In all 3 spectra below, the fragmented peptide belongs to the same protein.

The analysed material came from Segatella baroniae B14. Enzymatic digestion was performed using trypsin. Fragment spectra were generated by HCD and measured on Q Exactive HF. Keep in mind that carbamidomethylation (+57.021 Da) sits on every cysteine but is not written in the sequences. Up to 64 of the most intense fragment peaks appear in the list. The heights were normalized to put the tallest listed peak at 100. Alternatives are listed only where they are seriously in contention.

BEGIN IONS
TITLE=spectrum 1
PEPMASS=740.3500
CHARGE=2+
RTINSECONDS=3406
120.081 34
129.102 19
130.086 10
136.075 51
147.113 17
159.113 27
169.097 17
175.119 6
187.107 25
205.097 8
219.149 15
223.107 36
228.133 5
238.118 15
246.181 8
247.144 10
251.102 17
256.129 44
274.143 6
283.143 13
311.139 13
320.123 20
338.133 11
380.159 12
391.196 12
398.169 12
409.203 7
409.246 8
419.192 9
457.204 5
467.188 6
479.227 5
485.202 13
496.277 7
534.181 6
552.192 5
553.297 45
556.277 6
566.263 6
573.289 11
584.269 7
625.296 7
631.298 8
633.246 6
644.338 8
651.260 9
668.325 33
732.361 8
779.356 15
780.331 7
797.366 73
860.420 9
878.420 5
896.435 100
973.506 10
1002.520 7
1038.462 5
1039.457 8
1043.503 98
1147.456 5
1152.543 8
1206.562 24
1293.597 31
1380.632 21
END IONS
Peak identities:
| m/z | ion |
|---|---|
| 147.113 | y1 |
| 246.181 | y2 |
| 409.246 | y3 |
| 496.277 | y4 |
| 553.297 | y5 |
| 668.325 | y6 |
| 797.366 | y7 |
| 896.435 | y8 |
| 1043.503 | y9 |
| 1206.562 | y10 |
| 1293.597 | y11 |
| 1380.632 | y12 |
| 187.107 | b2 |
| 274.143 | b3 |
| 584.269 | b5 |
| 129.102 | y1-H2O |
| 130.086 | y1-NH3 |
| 779.356 | y7-H2O |
| 878.420 | y8-H2O |
| 169.097 | b2-H2O |
| 256.129 | b3-H2O |
| 419.192 | b4-H2O |
| 566.263 | b5-H2O |
| 159.113 | a2 |
| 556.277 | a5 |
| 219.149 | int. FV-CO |
| 223.107 | int. SY-CO |
| 247.144 | int. FV |
| 251.102 | int. SY |
| 283.143 | int. YF-CO |
| 311.139 | int. YF |
| 320.123 | int. SSY-H2O |
| 338.133 | int. SSY |
| 380.159 | int. SYF-H2O |
| 398.169 | int. SYF |
| 485.202 | int. SSYF |
| 120.081 | imm(F) |
| 136.075 | imm(Y) |
Ranking:
- VSSYFVEN(deam)GSYVK: 99%

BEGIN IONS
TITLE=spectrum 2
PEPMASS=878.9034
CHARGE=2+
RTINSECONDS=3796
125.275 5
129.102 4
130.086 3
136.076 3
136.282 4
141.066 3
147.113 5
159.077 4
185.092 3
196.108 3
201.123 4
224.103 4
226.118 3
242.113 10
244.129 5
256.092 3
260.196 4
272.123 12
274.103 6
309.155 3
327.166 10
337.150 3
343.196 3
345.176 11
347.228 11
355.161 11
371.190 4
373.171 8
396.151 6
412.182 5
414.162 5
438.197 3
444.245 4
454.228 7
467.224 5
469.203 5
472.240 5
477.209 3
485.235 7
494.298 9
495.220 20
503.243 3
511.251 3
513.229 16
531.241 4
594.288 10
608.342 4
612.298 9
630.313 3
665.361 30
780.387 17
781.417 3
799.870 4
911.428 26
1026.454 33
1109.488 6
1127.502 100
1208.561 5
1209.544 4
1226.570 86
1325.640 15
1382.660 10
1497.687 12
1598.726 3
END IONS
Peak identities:
| m/z | ion |
|---|---|
| 147.113 | y1 |
| 260.196 | y2 |
| 347.228 | y3 |
| 494.298 | y4 |
| 608.342 | y5 |
| 665.361 | y6 |
| 780.387 | y7 |
| 911.428 | y8 |
| 1026.454 | y9 |
| 1127.502 | y10 |
| 1226.570 | y11 |
| 1325.640 | y12 |
| 1382.660 | y13 |
| 1497.687 | y14 |
| 1598.726 | y15 |
| 799.870 | y15²⁺ |
| 159.077 | b2 |
| 531.241 | b6 |
| 630.313 | b7 |
| 129.102 | y1-H2O |
| 130.086 | y1-NH3 |
| 1109.488 | y10-H2O |
| 1208.561 | y11-H2O |
| 1209.544 | y11-NH3 |
| 141.066 | b2-H2O |
| 242.113 | b3-H2O |
| 414.162 | b5-H2O |
| 513.229 | b6-H2O |
| 612.298 | b7-H2O |
| 503.243 | a6 |
| 201.123 | int. VT |
| 256.092 | int. TN(deam)G-H2O |
| 272.123 | int. N(deam)GV |
| 274.103 | int. TN(deam)G |
| 371.190 | int. N(deam)GVV |
| 373.171 | int. TN(deam)GV |
Ranking:
- GTTN(deam)GVVTDMDGNFSLK: 99%

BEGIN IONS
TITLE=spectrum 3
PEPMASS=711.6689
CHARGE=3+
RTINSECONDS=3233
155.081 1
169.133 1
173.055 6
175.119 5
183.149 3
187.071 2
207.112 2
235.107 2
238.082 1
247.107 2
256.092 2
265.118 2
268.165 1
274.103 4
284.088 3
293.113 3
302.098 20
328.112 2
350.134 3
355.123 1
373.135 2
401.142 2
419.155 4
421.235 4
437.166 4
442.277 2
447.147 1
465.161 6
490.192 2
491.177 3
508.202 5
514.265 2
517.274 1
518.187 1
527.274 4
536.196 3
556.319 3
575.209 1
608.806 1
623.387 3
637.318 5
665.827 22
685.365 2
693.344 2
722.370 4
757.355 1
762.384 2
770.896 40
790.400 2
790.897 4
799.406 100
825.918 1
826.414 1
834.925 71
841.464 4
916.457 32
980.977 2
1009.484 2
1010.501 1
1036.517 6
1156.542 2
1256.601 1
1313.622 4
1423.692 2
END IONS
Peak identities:
| m/z | ion |
|---|---|
| 175.119 | y1 |
| 442.277 | y4 |
| 556.319 | y5 |
| 685.365 | y6 |
| 841.464 | y7 |
| 421.235 | y7²⁺ |
| 527.274 | y9²⁺ |
| 608.806 | y10²⁺ |
| 637.318 | y11²⁺ |
| 665.827 | y12²⁺ |
| 722.370 | y13²⁺ |
| 770.896 | y14²⁺ |
| 799.406 | y15²⁺ |
| 834.925 | y16²⁺ |
| 916.457 | y17²⁺ |
| 980.977 | y18²⁺ |
| 1009.484 | y19²⁺ |
| 173.055 | b2 |
| 302.098 | b3 |
| 465.161 | b4 |
| 536.196 | b5 |
| 1036.517 | y9-NH3 |
| 1256.601 | y11-NH3 |
| 1313.622 | y12-NH3 |
| 762.384 | y14-NH3²⁺ |
| 790.400 | y15-H2O²⁺ |
| 790.897 | y15-NH3²⁺ |
| 825.918 | y16-H2O²⁺ |
| 826.414 | y16-NH3²⁺ |
| 284.088 | b3-H2O |
| 447.147 | b4-H2O |
| 518.187 | b5-H2O |
| 575.209 | b6-H2O |
| 274.103 | a3 |
| 437.166 | a4 |
| 508.202 | a5 |
| 155.081 | int. GP |
| 187.071 | int. GE |
| 207.112 | int. YA-CO |
| 235.107 | int. YA |
| 265.118 | int. EY-CO |
| 268.165 | int. GPI |
| 293.113 | int. EY |
| 350.134 | int. GEY |
Ranking:
- N(deam)GEYAGPIGGYPDRENPVAR: 99%

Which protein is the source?
TonB-dependent outer membrane receptor (PBR_2400, D8DUK7).

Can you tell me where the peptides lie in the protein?
GTTNGVVTDMDGNFSLK (35-51), NGEYAGPIGGYPDRENPVAR (404-423), VSSYFVENGSYVK (945-957).

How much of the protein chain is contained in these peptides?
50 of 1023 residues (5%).